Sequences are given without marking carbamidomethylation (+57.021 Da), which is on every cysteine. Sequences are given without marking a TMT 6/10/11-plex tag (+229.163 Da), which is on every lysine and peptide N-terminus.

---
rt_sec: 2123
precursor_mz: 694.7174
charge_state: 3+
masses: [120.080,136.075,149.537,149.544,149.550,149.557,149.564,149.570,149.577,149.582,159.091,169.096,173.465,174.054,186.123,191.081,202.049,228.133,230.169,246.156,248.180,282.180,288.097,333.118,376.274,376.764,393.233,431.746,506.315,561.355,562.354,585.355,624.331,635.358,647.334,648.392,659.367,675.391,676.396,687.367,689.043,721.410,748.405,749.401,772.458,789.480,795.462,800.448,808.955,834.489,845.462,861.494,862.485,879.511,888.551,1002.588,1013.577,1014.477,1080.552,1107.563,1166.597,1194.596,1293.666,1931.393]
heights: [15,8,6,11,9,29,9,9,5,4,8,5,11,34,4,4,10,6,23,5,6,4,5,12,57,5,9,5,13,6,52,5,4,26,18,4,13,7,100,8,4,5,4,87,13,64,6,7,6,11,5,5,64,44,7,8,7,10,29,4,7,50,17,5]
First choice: YLENIW(+31.99)NVINWK (0.90)
Mods: dioxidation on W6
Elemental formula: C93[13C]8H150N20[15N]2O25
Calculated monoisotopic mass: 2081.1352 Da
Bonds covered: 11 of 11
Organism: Chaetomium thermophilum
Neutral mass: 2081.130 Da
Ion assignments:
mz,ion
136.075,imm(Y)
159.091,imm(W)
228.133,internal-NI
230.169,whole tag
333.118,internal-W(+31.99)N
376.274,y1
393.233,b1
506.315,b2
562.354,y2
635.358,b3
659.367,y3-NH3
676.396,y3
689.043,precursor-NH3+++
721.410,a4
749.401,b4
772.458,y4-NH3
789.480,y4
834.489,a5
845.462,y11++
862.485,b5
888.551,y5
1002.588,y6
1080.552,b6
1166.597,a7
1194.596,b7
1293.666,b8

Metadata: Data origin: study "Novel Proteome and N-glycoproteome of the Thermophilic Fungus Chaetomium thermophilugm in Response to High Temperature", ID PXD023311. Sample species: Thermochaetoides thermophila. Sample conditions: strain: CGMCC 3.17990; material: mycelium; medium: CCM medium; time: 3 days growth; temperature: 30, 50 and 55 °C mixed in one TMT set; fraction: 11. Cleavage enzyme: trypsin. These are HCD spectra acquired on Q Exactive Plus.